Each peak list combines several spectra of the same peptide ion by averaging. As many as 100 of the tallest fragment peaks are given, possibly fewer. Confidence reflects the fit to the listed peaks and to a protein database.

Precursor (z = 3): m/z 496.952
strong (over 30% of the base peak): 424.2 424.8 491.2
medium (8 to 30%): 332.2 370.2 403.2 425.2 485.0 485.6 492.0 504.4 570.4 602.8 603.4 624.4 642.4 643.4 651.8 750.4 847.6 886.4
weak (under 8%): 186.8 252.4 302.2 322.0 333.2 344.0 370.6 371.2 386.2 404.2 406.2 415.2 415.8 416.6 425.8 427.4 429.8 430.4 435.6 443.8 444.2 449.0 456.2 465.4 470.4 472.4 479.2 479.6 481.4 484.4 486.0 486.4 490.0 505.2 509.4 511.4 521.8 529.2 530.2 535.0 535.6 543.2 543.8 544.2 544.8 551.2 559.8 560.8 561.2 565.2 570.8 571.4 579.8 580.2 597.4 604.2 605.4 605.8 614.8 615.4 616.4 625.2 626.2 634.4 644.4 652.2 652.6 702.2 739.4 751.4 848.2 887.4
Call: VSALTGLPFVTAANK (99%)
PTMs: none | Bonds covered: 7 of 14 | Protein: Fumarate hydratase, mitochondrial (fh, Q7SX99) | Residues: 296-310 | Organism: Danio rerio | Residues the ladder does not order: V1-S2, A3-L7, A13-K15
Ion assignments: 332.2 (y3), 370.2 (b8(2+)), 403.2 (y4), 404.2 (y4 isotope), 424.2 (y8(2+)), 491.2 (p-H2O(3+)), 504.4 (y5), 505.2 (y5 isotope), 570.4 (b12-H2O(2+)), 603.4 (y6), 624.4 (b7-H2O), 642.4 (b7), 643.4 (b7 isotope), 651.8 (y13(2+)), 739.4 (b8), 750.4 (y7), 751.4 (y7 isotope), 847.6 (y8), 886.4 (b9), 887.4 (b9 isotope)

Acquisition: Species of origin: Danio rerio. Fragmentation by CID. Fragment m/z values are accurate only to about 0.5.